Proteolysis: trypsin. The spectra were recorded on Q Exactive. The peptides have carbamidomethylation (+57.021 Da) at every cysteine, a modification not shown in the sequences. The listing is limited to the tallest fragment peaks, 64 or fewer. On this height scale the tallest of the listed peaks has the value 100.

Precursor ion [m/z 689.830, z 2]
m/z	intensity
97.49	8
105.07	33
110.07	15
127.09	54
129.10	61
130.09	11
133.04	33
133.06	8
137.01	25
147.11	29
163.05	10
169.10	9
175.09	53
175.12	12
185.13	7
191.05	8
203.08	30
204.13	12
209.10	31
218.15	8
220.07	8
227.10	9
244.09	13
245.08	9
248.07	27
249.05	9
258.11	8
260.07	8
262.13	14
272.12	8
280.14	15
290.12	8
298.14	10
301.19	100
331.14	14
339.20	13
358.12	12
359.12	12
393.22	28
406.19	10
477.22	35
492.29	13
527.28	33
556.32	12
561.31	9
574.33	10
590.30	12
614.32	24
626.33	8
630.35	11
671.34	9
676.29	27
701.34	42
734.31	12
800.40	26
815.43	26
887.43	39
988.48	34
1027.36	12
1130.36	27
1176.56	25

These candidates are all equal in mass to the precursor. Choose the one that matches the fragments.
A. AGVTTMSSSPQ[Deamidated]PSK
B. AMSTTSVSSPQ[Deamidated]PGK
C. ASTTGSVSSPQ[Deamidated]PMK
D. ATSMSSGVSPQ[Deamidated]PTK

B (AMSTTSVSSPQ[Deamidated]PGK). The matched b and y ions number 1 for A, 11 for B, 1 for C and 2 for D.

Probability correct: 0.98
What each peak is: {"129.10": "y1-H2O", "130.09": "y1-NH3", "147.11": "y1", "175.09": "a2", "203.08": "b2", "204.13": "y2", "272.12": "internal SSP", "290.12": "b3", "301.19": "y3", "527.28": "y5", "614.32": "y6", "701.34": "y7", "887.43": "y9", "988.48": "y10", "1176.56": "y12"}